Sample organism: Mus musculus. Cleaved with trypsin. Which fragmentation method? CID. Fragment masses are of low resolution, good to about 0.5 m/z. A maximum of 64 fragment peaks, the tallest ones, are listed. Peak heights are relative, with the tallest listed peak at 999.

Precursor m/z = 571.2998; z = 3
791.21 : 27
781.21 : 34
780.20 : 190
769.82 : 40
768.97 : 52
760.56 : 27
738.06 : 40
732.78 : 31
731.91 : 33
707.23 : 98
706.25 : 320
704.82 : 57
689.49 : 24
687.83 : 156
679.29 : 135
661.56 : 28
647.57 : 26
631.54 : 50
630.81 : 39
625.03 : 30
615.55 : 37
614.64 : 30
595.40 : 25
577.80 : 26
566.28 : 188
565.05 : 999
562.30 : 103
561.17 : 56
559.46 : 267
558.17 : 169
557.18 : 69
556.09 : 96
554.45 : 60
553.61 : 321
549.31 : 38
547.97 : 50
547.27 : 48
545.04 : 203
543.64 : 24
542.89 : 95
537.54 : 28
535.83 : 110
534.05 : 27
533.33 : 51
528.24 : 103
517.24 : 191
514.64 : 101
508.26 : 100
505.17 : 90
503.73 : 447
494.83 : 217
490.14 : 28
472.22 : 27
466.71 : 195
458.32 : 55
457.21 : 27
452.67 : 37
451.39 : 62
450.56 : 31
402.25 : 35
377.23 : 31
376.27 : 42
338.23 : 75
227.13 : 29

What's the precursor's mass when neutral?
The m/z less the proton mass (1.00728), all multiplied by 3, is 1710.878 Da.

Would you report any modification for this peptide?
Yes, list a TMT 6/10/11-plex tag on the N-terminus.

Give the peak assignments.
y2 +YR (338.23), y5 +LDL (679.29), y6 +T (780.20), y8²⁺ +PE (503.73), b3 +[TMT6plex]-GAF (505.17), b5 +SN (706.25), b7²⁺ +PE (466.71), b8²⁺ +T (517.24), b11²⁺ +LDL (687.83), y8-H2O²⁺ (494.83), b8-H2O²⁺ (508.26), b5+i (707.23), y6+i (781.21)

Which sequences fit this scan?
#1 [TMT6plex]-GAFSNPETLDLYR | 0.99

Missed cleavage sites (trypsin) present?
None.

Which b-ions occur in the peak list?
b3, b5, b7, b8 and b11.